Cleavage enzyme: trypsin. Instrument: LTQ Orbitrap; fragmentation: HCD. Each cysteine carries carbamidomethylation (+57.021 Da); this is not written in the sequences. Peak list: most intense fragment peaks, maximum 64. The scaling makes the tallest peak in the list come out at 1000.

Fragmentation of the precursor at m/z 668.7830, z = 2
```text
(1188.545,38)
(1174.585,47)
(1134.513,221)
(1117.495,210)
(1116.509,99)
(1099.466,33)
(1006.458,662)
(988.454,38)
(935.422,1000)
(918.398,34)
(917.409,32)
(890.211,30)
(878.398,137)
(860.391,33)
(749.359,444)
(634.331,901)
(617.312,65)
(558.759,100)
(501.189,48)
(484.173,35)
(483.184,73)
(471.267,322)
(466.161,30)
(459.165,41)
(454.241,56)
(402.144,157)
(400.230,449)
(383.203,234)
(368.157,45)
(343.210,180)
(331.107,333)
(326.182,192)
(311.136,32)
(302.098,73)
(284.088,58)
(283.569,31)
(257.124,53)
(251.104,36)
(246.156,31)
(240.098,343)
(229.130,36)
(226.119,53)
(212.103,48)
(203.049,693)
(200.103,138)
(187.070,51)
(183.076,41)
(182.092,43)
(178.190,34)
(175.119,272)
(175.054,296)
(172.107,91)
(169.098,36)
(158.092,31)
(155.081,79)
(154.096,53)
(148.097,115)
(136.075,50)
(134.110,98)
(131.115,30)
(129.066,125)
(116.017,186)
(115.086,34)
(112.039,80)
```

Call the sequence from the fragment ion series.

At charge 2+, a precursor m/z of 668.7830 gives a neutral mass of 1335.551 Da.

Beginning at water plus a proton (19.018), read the y ions from the C-terminus:
y1 175.119: +156.101 = R
y2 246.156: +71.037 = A
y3 343.210: +97.054 = P
y4 400.230: +57.020 = G
y5 471.267: +71.037 = A
y6 634.331: +163.064 = Y
y7 749.359: +115.028 = D
y8 878.398: +129.039 = E
y9 935.422: +57.024 = G
y10 1006.458: +71.036 = A
y11 1134.513: +128.055 = Q
MH+ minus the last y ion: 202.05 = tentatively D + S, order unknown

b ions, from the N-terminus, starting at a proton (1.007):
b 203.049: +202.042 = tentatively D + S, order unknown
b 331.107: +128.058 = Q
b 402.144: +71.037 = A
b 459.165: +57.021 = G

That gives [202.042]QAGEDYAGPAR; these steps do not settle the rest.

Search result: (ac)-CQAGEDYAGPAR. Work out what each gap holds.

The gap of 202.042 is (ac)-C(cam), calculated 202.041.
Whole peptide: calculated 1335.551 Da, measured 1335.551.

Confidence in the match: 99%
Matched peaks: 175.119 is y1; 246.156 is y2; 343.210 is y3; 400.230 is y4; 471.267 is y5; 634.331 is y6; 749.359 is y7; 878.398 is y8; 935.422 is y9; 1006.458 is y10; 1134.513 is y11; 203.049 is b1; 331.107 is b2; 402.144 is b3; 459.165 is b4; 158.092 is y1-NH3; 229.130 is y2-NH3; 326.182 is y3-NH3; 383.203 is y4-NH3; 454.241 is y5-NH3; 860.391 is y8-H2O; 917.409 is y9-H2O; 918.398 is y9-NH3; 988.454 is y10-H2O; 1116.509 is y11-H2O; 1117.495 is y11-NH3; 558.759 is y11-H2O(2+); 175.054 is a1; 129.066 is int AG; 155.081 is int GP; 169.098 is int PA; 172.107 is int QA-CO; 187.070 is int GE; 200.103 is int QA; 226.119 is int AGP; 257.124 is int QAG; 284.088 is int GED-H2O; 302.098 is int GED; 136.075 is immonium Y